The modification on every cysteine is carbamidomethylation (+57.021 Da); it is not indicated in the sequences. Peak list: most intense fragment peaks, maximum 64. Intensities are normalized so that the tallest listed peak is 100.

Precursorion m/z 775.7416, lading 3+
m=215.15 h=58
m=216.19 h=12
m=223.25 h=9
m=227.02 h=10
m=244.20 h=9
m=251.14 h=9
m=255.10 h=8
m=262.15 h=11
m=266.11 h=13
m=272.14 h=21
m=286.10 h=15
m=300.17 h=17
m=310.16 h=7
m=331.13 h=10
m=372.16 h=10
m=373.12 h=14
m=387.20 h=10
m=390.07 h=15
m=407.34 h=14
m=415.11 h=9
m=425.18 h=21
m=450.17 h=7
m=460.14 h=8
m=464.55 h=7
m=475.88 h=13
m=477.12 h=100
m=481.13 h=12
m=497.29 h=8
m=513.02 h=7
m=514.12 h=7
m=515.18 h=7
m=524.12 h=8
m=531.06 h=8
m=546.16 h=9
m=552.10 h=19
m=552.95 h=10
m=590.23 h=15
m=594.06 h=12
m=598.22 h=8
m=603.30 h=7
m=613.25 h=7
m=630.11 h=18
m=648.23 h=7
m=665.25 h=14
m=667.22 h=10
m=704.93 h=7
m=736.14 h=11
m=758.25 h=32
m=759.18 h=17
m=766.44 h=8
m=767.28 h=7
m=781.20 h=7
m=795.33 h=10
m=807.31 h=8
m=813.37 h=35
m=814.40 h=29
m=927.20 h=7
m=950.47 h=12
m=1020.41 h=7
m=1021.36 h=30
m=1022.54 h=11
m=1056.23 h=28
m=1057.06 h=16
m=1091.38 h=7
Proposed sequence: TLASQGAHIAAVDYNPEK[+70.0419]LEK, moderate
Observed mass: 2324.203 Da
What each peak is: 215.15 b2; 286.10 b3; 372.16 y3-17; 373.12 b4; 407.34 y6^2; 475.88 b10^2; 477.12 y12-18^3; 590.23 y15^3; 766.44 b8; 813.37 y6; 950.47 b10; 1020.41 y18^2; 1021.36 b11; 1022.54 b11 isotope; 1056.23 y19^2

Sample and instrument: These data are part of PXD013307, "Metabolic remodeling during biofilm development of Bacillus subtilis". Organism(s): Bacillus subtilis subsp. subtilis NCIB 3610 = ATCC 6051 = DSM 10. Sample conditions: strain: NCIB 3610; material: pellicle biofilm cells; time: 28 h. Digestion protease: trypsin. Frag. method: HCD. Low-resolution MS/MS; allow 0.5 m/z on fragment masses.